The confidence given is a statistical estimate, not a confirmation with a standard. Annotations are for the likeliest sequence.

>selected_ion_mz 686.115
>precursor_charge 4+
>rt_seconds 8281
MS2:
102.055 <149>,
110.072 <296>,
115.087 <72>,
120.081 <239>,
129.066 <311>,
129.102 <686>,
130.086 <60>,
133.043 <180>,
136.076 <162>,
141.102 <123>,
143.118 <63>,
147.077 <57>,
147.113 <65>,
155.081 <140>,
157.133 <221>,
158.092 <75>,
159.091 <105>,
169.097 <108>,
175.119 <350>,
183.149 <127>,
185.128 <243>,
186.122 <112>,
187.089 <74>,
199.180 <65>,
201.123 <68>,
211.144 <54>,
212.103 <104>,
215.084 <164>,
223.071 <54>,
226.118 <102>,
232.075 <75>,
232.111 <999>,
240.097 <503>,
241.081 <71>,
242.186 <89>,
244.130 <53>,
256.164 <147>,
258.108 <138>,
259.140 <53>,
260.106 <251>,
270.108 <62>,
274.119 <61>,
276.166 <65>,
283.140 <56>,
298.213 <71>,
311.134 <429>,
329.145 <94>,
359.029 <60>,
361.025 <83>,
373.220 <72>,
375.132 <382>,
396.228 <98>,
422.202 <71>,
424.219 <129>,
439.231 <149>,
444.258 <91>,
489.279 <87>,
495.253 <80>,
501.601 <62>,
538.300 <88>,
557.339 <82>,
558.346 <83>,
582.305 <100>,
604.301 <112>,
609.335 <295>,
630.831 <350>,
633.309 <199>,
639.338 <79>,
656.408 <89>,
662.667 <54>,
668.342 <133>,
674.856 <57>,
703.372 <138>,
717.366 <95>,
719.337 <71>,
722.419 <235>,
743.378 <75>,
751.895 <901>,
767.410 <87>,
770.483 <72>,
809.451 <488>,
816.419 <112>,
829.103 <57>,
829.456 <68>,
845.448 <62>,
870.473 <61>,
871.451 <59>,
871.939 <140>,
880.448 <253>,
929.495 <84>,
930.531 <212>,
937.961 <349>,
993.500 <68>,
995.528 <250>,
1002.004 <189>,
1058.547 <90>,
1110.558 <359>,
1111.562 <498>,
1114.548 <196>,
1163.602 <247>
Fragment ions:
- 102.055: a1
- 110.072: imm. H
- 120.081: imm. F
- 158.092: y1-NH3
- 175.119: y1
- 226.118: int PGA
- 240.097: b2-H2O
- 241.081: b2-NH3
- 256.164: int AIA
- 258.108: b2
- 298.213: int IAL
- 311.134: b3-H2O
- 329.145: b3
- 424.219: b4-H2O
- 495.253: b5-H2O
- 501.601: y13(3+)
- 630.831: y10-NH3(2+)
- 633.309: y5
- 639.338: y10(2+)
- 668.342: y17(3+)
- 674.856: y11(2+)
- 703.372: y12(2+)
- 743.378: y13-NH3(2+)
- 751.895: y13(2+)
- 767.410: y20(3+)
- 816.419: y14(2+)
- 871.451: y15-H2O(2+)
- 871.939: y15-NH3(2+)
- 880.448: y15(2+)
- 937.961: y16(2+)
- 993.500: y17-NH3(2+)
- 1002.004: y17(2+)
- 1058.547: y18(2+)
Leading candidate: EQAIALLKDQEPGAFIIRDSHSFR
Reliability: 0.99
PTMs: none; Intensity explained: 38%; Cleavages seen: 14 of 23; Protein match: Tensin-1 (TNS1, Q9HBL0); Location: 1575-1598; Species: Homo sapiens; Measured neutral mass: 2740.431 Da

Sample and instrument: The sample analysed here came from Homo sapiens. The sample: material: primary fibroblasts; treatment: untreated control; extract: nuclear protein fraction; method: LC-MS/MS Q Exactive, data-dependent, label-free. Protein digestion was performed with trypsin. Ion dissociation was performed by HCD.